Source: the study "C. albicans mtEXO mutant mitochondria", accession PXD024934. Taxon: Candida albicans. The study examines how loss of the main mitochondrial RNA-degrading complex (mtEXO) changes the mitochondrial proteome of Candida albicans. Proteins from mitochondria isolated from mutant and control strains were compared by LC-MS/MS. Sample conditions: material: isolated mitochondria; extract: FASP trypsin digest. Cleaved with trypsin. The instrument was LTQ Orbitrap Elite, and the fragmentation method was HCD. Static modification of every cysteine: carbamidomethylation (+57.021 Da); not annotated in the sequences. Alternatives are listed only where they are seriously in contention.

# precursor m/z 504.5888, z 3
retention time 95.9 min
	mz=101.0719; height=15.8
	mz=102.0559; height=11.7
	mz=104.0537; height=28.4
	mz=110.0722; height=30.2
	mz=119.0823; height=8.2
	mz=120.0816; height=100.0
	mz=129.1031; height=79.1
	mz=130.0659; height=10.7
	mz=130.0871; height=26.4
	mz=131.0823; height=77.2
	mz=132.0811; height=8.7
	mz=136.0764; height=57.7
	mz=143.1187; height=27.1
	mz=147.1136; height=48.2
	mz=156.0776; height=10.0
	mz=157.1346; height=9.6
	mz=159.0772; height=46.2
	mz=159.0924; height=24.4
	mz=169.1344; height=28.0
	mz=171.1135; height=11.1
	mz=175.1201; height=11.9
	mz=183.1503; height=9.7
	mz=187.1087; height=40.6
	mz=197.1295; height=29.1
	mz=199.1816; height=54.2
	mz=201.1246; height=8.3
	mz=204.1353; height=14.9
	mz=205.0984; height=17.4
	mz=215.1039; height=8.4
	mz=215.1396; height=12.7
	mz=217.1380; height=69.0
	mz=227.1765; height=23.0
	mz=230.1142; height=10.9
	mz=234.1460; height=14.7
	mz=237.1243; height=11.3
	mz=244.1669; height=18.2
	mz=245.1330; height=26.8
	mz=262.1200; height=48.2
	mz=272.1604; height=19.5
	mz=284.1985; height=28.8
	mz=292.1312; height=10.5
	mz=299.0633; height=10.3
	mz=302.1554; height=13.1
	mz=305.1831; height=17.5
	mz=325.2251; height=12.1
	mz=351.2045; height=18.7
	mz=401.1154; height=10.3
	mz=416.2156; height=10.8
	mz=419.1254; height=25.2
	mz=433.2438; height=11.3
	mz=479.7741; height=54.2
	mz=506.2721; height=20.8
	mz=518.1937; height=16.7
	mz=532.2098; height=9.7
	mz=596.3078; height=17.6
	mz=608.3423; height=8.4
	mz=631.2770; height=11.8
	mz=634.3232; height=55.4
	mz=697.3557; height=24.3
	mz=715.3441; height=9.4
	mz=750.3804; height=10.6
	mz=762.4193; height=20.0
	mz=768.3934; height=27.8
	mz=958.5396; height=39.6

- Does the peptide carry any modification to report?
  Yes. On the peptide: deamidation on N2.

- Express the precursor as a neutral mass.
  1510.745 Da, the result of (m/z minus 1.00728) times 3.

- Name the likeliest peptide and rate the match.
  IN(+0.98)GMDVLATYQASK (95%)

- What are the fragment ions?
  - 147.1136: y1 +K
- 234.1460: y2 +S
- 305.1831: y3 +A
- 433.2438: y4 +Q
- 596.3078: y5 +Y
- 697.3557: y6 +T
- 768.3934: y7 +A
- 532.2098: b5
- 631.2770: b6 +V
- 129.1031: y1-H2O
- 130.0871: y1-NH3
- 416.2156: y4-NH3
- 750.3804: y7-H2O
- 201.1246: a2
- 284.1985: VLA internal
- 419.1254: N(+0.98)GMD internal
- 101.0719: imm(Q)
- 104.0537: imm(M)
- 136.0764: imm(Y)